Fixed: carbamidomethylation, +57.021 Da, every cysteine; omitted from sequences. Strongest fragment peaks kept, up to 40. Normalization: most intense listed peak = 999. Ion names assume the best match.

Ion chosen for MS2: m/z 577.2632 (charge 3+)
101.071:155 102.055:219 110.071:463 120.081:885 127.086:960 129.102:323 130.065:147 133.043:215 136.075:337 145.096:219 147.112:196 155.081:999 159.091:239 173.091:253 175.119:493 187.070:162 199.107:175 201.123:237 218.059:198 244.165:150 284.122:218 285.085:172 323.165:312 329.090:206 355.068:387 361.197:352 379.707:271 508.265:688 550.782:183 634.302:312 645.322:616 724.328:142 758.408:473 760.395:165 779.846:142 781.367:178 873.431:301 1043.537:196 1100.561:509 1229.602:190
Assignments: 175.119 = y1 +R | 361.197 = y2 +W | 508.265 = y3 +F | 645.322 = y4 +H | 323.165 = y4++ | 758.408 = y5 +L | 379.707 = y5++ | 873.431 = y6 +D | 1043.537 = y8 +GL | 1100.561 = y9 +G | 550.782 = y9++ | 1229.602 = y10 +E | 155.081 = b2 +GP | 284.122 = b3 +E | 127.086 = a2 | 187.070 = internal EG | 218.059 = internal GC | 102.055 = E immonium | 110.071 = H immonium | 120.081 = F immonium | 133.043 = C(cam) immonium | 159.091 = W immonium
Hits:
* GPEGCEGGLDLHFWR, probability 0.99
Modified residues: only the fixed ones
Molecular formula: C76H108N22O23S
Mass error: -0.0 ppm
Explained intensity: 70%
Bond coverage: 11 of 14
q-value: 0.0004
Protein: Testin-like isoform X1 (LOC116301239, A0A6P8IH80)
Measured neutral mass: 1728.768 Da

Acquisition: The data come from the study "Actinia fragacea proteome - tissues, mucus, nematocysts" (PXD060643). Organism: Actinia fragacea. The sample: extract: SDT buffer protein extract, trypsin digest. The digest was prepared with trypsin. What were the spectra measured on? Q Exactive HF.